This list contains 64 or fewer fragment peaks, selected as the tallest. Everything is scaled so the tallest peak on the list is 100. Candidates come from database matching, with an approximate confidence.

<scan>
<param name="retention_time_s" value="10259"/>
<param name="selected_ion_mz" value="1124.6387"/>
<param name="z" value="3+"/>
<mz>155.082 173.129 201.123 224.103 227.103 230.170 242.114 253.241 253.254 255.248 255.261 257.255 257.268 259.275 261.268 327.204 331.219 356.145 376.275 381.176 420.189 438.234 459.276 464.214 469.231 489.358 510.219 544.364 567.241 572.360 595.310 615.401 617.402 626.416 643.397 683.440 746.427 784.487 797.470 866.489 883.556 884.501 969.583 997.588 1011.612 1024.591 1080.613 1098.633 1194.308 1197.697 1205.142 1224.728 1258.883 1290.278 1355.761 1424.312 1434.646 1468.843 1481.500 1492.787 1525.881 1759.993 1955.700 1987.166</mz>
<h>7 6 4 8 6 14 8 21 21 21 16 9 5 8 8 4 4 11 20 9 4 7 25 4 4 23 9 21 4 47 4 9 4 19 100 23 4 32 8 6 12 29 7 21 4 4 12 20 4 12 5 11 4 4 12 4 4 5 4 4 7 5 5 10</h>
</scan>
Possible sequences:
1. (+229.16)-TQIAPGSITVTGIGPGPEELVNQVTGHLK(+229.16) 99%
Precursor mass error: +2.3 ppm
Share of listed intensity explained: 75%
Bonds covered: 20 of 28
Neutral mass: 3370.894 Da
Stretches of unproven order: P5-G6, T11-G12, P15-L20, V21-N22
Peak assignments:
155.082	internal-PG
173.129	internal-SI-CO
201.123	internal-SI
224.103	internal-PGS-H2O
227.103	internal-PE
230.170	tag ion
242.114	internal-PGS
327.204	internal-LVN
331.219	b1
356.145	internal-PEE
376.275	y1
381.176	internal-PGPE
459.276	b2
469.231	internal-PEEL
489.358	y2
510.219	internal-PGPEE
544.364	a3
572.360	b3
615.401	a4
626.416	y3
643.397	b4
683.440	y4
784.487	y5
797.470	b6
866.489	b7-H2O
883.556	y6
884.501	b7
997.588	b8
1011.612	y7
1080.613	b9-H2O
1098.633	b9
1197.697	b10
1224.728	y9
1355.761	b12
1468.843	b13
1525.881	b14
1759.993	b17-NH3

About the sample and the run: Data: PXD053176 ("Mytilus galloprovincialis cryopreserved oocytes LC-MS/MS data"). The sample was sourced from Mytilus galloprovincialis. Recorded for this sample: material: oocytes; multiplexed conditions: seawater control, DMSO 1.5 M, ethylene glycol 1.5 M, each cryoprotectant with flash freezing or monitored slow freezing; fraction: 7. Proteins were digested with trypsin. Instrument used: LTQ Orbitrap Elite.